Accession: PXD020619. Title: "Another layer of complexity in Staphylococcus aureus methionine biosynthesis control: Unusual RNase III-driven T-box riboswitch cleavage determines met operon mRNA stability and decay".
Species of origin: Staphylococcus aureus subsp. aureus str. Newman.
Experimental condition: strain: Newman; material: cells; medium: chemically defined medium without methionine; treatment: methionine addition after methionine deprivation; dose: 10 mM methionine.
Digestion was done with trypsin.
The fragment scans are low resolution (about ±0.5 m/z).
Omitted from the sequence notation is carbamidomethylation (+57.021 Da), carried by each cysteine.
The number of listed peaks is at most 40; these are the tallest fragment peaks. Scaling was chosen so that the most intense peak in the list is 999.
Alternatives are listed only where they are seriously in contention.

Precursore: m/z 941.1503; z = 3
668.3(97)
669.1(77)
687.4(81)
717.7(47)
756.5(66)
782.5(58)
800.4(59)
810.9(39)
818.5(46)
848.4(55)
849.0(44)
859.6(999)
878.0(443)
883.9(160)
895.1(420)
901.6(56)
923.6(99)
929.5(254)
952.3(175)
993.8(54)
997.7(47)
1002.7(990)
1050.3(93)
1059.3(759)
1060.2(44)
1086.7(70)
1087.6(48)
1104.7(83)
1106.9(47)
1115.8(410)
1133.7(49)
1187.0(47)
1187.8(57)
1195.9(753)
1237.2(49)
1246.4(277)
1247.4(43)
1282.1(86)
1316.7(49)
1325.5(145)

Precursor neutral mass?
Taking the proton mass 1.00728 off the m/z and then multiplying by 3 gives 2820.429 Da.

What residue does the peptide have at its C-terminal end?
Arginine, symbol R.

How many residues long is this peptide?
It has 26 residues.

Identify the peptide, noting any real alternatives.
TASATCLLTNAPGEVSDK[+8.0142]QLEELSLR[+10.0083]
Probability: 0.99

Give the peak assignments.
y11²⁺ 668.3; b7-H2O 687.4; y6 756.5; y13²⁺ 782.5; b8-H2O 800.4; y14²⁺ 810.9; b8 818.5; y15²⁺ 859.6; y24³⁺ 883.9; y16²⁺ 895.1; y17²⁺ 952.3; y8 997.7; y18²⁺ 1002.7; y19-H2O²⁺ 1050.3; y19²⁺ 1059.3; b11-H2O 1086.7; b11 1104.7; y20²⁺ 1115.8; y9 1133.7; y21²⁺ 1195.9; y22²⁺ 1246.4; y23²⁺ 1282.1; y24²⁺ 1325.5

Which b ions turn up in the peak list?
b8 and b11.

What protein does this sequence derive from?
Aspartate--tRNA ligase (aspS, A6QHH2), residues 560 to 585.

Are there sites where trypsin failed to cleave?
No, none.